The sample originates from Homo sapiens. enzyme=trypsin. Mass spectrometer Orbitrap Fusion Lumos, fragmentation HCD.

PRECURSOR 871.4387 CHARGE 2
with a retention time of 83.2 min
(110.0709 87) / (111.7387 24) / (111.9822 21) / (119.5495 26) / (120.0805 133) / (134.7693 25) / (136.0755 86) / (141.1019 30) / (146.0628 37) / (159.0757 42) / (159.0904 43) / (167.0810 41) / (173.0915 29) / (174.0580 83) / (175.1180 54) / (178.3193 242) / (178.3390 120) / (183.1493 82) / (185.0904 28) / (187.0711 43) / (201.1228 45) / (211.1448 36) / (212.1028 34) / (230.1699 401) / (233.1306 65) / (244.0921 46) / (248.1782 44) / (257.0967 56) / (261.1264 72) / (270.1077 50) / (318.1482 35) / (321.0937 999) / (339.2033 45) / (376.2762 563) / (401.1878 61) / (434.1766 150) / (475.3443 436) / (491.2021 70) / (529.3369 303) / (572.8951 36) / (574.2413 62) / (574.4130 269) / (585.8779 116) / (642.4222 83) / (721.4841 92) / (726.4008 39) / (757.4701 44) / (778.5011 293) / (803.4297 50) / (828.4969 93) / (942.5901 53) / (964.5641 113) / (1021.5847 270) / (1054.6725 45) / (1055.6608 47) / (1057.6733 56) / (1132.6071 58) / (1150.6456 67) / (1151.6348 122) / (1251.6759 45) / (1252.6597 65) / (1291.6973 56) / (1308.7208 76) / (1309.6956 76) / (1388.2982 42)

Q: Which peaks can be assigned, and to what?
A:
- y1, 376.2762
- y2, 475.3443
- y3, 574.4130
- y4, 721.4841
- y5, 778.5011
- y7, 964.5641
- y8, 1021.5847
- y9, 1150.6456
- y10, 1251.6759
- b1, 174.0580
- b2, 321.0937
- b3, 434.1766
- b4, 491.2021
- y9-H2O, 1132.6071
- b2-CH4SO, 257.0967
- b5-H2O, 574.2413
- a1, 146.0628
- int. GT, 159.0757
- int. EG, 187.0711
- int. M(+15.99)L-CO, 233.1306
- int. EGG, 244.0921
- int. M(+15.99)L, 261.1264
- int. M(+15.99)LG, 318.1482
- immonium F, 120.0805
- tag ion, 230.1699

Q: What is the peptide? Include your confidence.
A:
- (+42.01)-MM(+15.99)LGTEGGEGFVVK(+229.16) (0.90)
- (+42.01)-M(+15.99)MLGTEGGEGFVVK(+229.16) (0.05)
The peaks do not settle the modification site.

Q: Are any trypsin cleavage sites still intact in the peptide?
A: Zero missed sites.

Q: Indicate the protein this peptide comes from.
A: Heterogeneous nuclear ribonucleoprotein H (HNRNPH1, P31943), residues 1 to 14.